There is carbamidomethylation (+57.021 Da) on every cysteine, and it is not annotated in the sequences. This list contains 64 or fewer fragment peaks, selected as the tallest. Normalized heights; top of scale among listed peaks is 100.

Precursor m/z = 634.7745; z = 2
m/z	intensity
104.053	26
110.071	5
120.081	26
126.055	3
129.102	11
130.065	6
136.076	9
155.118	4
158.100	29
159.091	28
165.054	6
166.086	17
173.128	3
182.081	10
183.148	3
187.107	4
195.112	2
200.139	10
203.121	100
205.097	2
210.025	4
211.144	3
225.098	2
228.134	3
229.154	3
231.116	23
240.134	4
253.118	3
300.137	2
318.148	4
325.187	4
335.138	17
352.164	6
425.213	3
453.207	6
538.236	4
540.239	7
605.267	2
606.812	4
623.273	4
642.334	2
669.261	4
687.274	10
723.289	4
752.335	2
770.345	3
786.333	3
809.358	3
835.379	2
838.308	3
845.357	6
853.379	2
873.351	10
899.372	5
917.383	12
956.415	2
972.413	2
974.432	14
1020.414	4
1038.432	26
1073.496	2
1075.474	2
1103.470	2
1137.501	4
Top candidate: MVSLDHSM(ox)WF
P(correct): 99%
Other contenders: none close
Molecular formula: C57H81N13O16S2 | Theoretical neutral mass: 1267.5366 Da | Share of listed intensity explained: 62% | Cleavages seen: 8 of 9 | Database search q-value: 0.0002 | Species: Homo sapiens | Measured neutral mass: 1267.534 Da
Assigned peaks: {"203.12": "a_2", "159.09": "immonium W", "1038.43": "y_8", "120.08": "immonium F", "104.05": "immonium M", "231.12": "b_2", "166.09": "y_1", "974.43": "y_8-64", "917.38": "b_8", "352.16": "y_2", "453.21": "int SLDH", "110.07": "immonium H", "899.37": "b_8-18", "723.29": "y_5", "318.15": "b_3", "1137.50": "y_9", "187.11": "int VS", "1020.41": "y_8-18", "770.35": "b_7", "838.31": "y_6", "1075.47": "a_9", "300.14": "b_3-18", "1103.47": "b_9", "1073.50": "y_9-64", "225.10": "int HS", "752.34": "b_7-18", "853.38": "b_8-64"}

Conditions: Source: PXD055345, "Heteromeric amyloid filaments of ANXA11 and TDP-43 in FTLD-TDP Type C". Sample origin: Homo sapiens. The sample: material: prefrontal cortex, sarkosyl-insoluble filament extract; clinical group: FTLD-TDP type C; extract: sarkosyl-insoluble, chymotrypsin digest; fraction: 2. Digested with chymotrypsin. Instrument = Q Exactive Plus; fragmentation = HCD.